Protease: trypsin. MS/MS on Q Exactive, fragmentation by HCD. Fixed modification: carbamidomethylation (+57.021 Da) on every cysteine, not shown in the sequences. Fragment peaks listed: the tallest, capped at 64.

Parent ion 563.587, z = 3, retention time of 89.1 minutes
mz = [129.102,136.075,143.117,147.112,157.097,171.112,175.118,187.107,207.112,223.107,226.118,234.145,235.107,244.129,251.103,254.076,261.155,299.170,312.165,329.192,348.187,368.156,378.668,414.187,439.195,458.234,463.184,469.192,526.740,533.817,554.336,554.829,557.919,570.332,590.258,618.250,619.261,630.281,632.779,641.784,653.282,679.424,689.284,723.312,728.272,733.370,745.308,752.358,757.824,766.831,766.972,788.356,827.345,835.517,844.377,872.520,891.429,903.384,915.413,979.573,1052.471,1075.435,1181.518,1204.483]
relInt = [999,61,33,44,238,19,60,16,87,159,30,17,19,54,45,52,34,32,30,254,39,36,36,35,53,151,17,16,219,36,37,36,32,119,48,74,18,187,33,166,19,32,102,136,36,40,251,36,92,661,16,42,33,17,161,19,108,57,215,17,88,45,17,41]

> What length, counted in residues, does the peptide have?
Residues: 16.

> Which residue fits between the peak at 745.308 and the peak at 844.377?
Here the gap is 99.069, a match for valine (V) with its residue mass of 99.068.

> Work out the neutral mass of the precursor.
Taking the proton mass 1.00728 off the m/z and then multiplying by 3 gives 1687.739 Da.

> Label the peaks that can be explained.
129.102 is a2 | 136.075 is immonium Y | 143.117 is int. AV-CO | 157.097 is b2 | 171.112 is int. AV | 175.118 is y1 | 187.107 is int. VS | 223.107 is int. SY-CO | 226.118 is b3-H2O | 244.129 is b3 | 251.103 is int. SY | 312.165 is y3-NH3 | 329.192 is y3 | 368.156 is int. TEH | 378.668 is b7-H2O++ | 414.187 is b8-H2O++ | 439.195 is int. TEHA | 458.234 is y4 | 526.740 is y10++ | 630.281 is y6 | 632.779 is y12-H2O++ | 641.784 is y12++ | 723.312 is y13++ | 745.308 is y7 | 757.824 is b15++ | 766.831 is y14++ | 827.345 is y8-NH3 | 844.377 is y8 | 915.413 is y9 | 1052.471 is y10 | 1181.518 is y11

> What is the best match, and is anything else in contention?
GVSYTEHAVDGDEPGR
Est. probability: 99%

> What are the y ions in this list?
y1, y3, y4, y6, y7, y8, y9, y10, y11, y12, y13 and y14.

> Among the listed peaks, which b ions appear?
b2, b3 and b15.